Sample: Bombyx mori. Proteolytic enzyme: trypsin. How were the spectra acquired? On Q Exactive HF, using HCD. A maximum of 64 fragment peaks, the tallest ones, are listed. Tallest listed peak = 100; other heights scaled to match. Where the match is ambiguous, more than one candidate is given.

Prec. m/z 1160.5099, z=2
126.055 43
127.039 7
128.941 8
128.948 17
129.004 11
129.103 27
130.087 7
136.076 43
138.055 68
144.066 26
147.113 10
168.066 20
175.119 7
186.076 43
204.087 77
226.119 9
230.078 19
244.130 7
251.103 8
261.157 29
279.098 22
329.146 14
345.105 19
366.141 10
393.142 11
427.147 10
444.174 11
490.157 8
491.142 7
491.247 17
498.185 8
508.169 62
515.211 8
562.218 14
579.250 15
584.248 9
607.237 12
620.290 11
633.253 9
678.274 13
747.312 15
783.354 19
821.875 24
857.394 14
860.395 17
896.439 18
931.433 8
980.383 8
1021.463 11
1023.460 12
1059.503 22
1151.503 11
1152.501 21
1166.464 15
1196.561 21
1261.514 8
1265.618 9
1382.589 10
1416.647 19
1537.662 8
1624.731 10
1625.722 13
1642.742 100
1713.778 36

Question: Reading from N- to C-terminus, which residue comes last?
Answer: K, that is, lysine.

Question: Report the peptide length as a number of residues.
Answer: Number of residues: 19.

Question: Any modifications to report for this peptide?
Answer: No, none to report.

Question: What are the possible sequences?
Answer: YDNDVAPEGYHYLYETENK
Match confidence: 0.99
Close rivals: nothing close

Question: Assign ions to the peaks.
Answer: y1 at 147.11 | y2 at 261.16 | y4 at 491.25 | y5 at 620.29 | y6 at 783.35 | y7 at 896.44 | y8 at 1059.50 | y9 at 1196.56 | y11 at 1416.65 | y13 at 1642.74 | y13(2+) at 821.88 | y14 at 1713.78 | y14(2+) at 857.39 | y17(2+) at 1021.46 | b2 at 279.10 | b3 at 393.14 | b4 at 508.17 | b5 at 607.24 | b6 at 678.27 | b11 at 1261.51 | b13 at 1537.66 | y1-H2O at 129.10 | y1-NH3 at 130.09 | y2-NH3 at 244.13 | y13-H2O at 1624.73 | y13-NH3 at 1625.72 | b4-H2O at 490.16 | b4-NH3 at 491.14 | a2 at 251.10 | precursor-H2O(2+) at 1151.50 | internal DN at 230.08 | internal NDV at 329.15 | internal DND at 345.11 | internal DNDV at 444.17 | internal PEGYH at 584.25 | internal PEGYHY at 747.31 | imm Y at 136.08

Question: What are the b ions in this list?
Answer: b2, b3, b4, b5, b6, b11 and b13.

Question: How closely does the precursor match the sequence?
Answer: The deviation from the calculated m/z of 1160.5057 is +3.7 ppm.